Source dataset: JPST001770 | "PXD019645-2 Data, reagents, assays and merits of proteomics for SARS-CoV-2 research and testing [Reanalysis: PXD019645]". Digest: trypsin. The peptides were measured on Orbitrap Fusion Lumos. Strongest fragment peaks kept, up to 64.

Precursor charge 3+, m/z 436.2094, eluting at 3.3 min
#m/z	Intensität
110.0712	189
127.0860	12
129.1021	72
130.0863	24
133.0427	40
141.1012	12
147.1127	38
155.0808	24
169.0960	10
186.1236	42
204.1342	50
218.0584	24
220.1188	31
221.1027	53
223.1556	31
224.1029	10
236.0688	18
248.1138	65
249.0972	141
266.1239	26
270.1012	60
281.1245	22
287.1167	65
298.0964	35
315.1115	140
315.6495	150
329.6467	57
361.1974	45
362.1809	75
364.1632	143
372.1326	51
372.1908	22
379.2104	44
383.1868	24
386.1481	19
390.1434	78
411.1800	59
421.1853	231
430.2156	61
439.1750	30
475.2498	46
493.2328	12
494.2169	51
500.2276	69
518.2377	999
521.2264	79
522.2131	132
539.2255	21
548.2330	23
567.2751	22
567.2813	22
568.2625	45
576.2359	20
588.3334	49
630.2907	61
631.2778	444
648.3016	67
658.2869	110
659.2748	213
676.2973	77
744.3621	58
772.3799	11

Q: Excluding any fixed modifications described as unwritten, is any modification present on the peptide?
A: Yes, it has carbamidomethylation on C4 and carbamidomethylation on C9.

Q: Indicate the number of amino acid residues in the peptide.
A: The peptide is 11 residues long.

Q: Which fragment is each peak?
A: y1 at 147.1127 | y2 at 204.1342 | y3 at 364.1632 | y4 at 421.1853 | y5 at 518.2377 | b2 at 266.1239 | b3 at 379.2104 | b5 at 676.2973 | y1-H2O at 129.1021 | y1-NH3 at 130.0863 | y2-H2O at 186.1236 | b2-H2O at 248.1138 | b2-NH3 at 249.0972 | b3-H2O at 361.1974 | b3-NH3 at 362.1809 | b4-H2O at 521.2264 | b4-NH3 at 522.2131 | b5-H2O at 658.2869 | b5-NH3 at 659.2748 | b5-H2O^2 at 329.6467 | a5 at 648.3016 | internal PG-CO at 127.0860 | internal PG at 155.0808 | internal GC[+57.0215] at 218.0584 | internal C[+57.0215]H-CO at 270.1012 | internal C[+57.0215]H at 298.0964 | internal PGC[+57.0215] at 315.1115 | internal PGC[+57.0215]G at 372.1326 | internal HIC[+57.0215] at 411.1800 | Imm-H at 110.0712 | Imm-C(cam) at 133.0427

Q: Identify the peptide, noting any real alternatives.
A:
#1 QHIC[+57.0215]HIPGC[+57.0215]GK | 99%

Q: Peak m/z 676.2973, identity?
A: m/z: 676.2973 | Ion: b5 | Description: the first 5 residues (QHICH), charge 1+

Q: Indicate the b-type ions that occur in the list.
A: b2, b3 and b5.